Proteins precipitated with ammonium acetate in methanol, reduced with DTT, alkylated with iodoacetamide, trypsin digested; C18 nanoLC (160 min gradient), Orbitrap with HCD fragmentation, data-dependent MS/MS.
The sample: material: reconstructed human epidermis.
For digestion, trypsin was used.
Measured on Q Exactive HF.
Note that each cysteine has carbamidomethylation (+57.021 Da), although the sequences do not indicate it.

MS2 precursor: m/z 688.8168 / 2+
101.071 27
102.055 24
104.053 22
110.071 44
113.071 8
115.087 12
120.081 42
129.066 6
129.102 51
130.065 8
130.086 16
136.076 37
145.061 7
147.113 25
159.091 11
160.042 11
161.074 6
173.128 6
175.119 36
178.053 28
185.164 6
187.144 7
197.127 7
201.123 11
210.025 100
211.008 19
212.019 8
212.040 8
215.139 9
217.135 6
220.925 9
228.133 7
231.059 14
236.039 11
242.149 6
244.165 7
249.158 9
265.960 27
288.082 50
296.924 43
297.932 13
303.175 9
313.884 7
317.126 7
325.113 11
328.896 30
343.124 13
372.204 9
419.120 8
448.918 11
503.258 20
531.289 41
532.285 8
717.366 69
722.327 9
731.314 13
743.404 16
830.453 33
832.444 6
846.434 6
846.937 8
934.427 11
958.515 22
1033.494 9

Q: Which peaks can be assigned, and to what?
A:
717.366,y6
288.082,b3
531.289,y5
175.119,y1
830.453,y7
101.071,immonium Q
102.055,immonium E
104.053,immonium M
958.515,y8
231.059,b2
159.091,immonium W
419.120,b4
228.133,internal GAV
317.126,internal GMQ

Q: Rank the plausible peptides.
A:
1) DDGMQIWGAVER, very strong, 99%

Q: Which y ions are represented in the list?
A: y1, y5, y6, y7 and y8.

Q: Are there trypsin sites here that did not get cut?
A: No missed sites.

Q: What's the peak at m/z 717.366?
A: It is y6 at m/z 717.366: the last 6 residues (WGAVER), charge 1+.

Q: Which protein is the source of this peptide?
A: Polyunsaturated fatty acid lipoxygenase ALOX15B (ALOX15B, O15296), residues 475 to 486.